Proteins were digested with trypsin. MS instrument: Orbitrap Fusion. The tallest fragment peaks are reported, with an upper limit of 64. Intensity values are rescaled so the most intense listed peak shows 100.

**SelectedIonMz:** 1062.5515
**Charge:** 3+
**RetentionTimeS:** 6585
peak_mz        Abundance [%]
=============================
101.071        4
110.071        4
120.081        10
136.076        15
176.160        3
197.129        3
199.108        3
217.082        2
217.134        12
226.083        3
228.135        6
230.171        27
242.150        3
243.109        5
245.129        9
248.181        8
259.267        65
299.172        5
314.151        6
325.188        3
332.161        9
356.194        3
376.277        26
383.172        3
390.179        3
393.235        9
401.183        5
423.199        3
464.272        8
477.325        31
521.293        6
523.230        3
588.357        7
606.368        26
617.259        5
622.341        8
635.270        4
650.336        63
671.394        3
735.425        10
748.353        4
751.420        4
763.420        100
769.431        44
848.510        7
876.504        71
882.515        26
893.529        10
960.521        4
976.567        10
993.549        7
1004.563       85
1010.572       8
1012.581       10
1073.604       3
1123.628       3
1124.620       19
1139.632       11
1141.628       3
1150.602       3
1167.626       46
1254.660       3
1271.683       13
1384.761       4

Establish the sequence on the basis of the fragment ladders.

The neutral mass of the precursor (m/z 1062.5515, 3+) is 3184.633 Da.

Starting from water plus a proton (19.018), the y series reads from the C-terminus:
y1 376.277: +357.259 = K(+229.16)
y2 477.325: +101.048 = T
y3 606.368: +129.043 = E
y4 769.431: +163.063 = Y
y5 882.515: +113.084 = L/I
y6 1010.572: +128.057 = Q
y7 1124.620: +114.048 = N
y8 1271.683: +147.063 = F
y9 1384.761: +113.078 = L/I
End of the y ladder to MH+: 1800.88 = an unresolved gap

The b series is read from the N-terminus and starts from a proton (1.007):
b1 393.235: +392.228 = Y with the terminal +229.16
b2 464.272: +71.037 = A
b3 521.293: +57.021 = G
b4 650.336: +129.043 = E
b5 763.420: +113.084 = L/I
b6 876.504: +113.084 = L/I
b7 1004.563: +128.059 = Q
b8 1167.626: +163.063 = Y

Given the precursor mass, the b ion at 1167.626 and the y ion at 1384.761 break bonds that are 634.26 apart: an unresolved gap

Partial sequence: (+229.16)-YAGELLQY<gap 634.26>LFNQLYETK(+229.16). Mass does not tell L from I, so L stands for either.

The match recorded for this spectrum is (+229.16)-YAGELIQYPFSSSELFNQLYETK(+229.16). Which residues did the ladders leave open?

634.26 Da is PFSSSE, whose residues add up to 634.260.
Whole peptide: calculated 3184.637 Da, measured 3184.633.

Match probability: 99%
Identified fragments: 376.277 -> y1; 477.325 -> y2; 606.368 -> y3; 769.431 -> y4; 882.515 -> y5; 1010.572 -> y6; 1124.620 -> y7; 1271.683 -> y8; 1384.761 -> y9; 393.235 -> b1; 464.272 -> b2; 521.293 -> b3; 650.336 -> b4; 763.420 -> b5; 876.504 -> b6; 1004.563 -> b7; 1167.626 -> b8; 588.357 -> y3-H2O; 751.420 -> y4-H2O; 993.549 -> y6-NH3; 1254.660 -> y8-NH3; 1150.602 -> b8-NH3; 622.341 -> a4; 735.425 -> a5; 848.510 -> a6; 976.567 -> a7; 1139.632 -> a8; 217.082 -> internal SE; 217.134 -> internal PF-CO; 242.150 -> internal IQ; 243.109 -> internal NQ; 245.129 -> internal PF; 314.151 -> internal PFS-H2O; 332.161 -> internal PFS; 356.194 -> internal NQL; 390.179 -> internal FNQ; 635.270 -> internal PFSSSE; 101.071 -> immonium Q; 120.081 -> immonium F; 136.076 -> immonium Y; 230.171 -> tag ion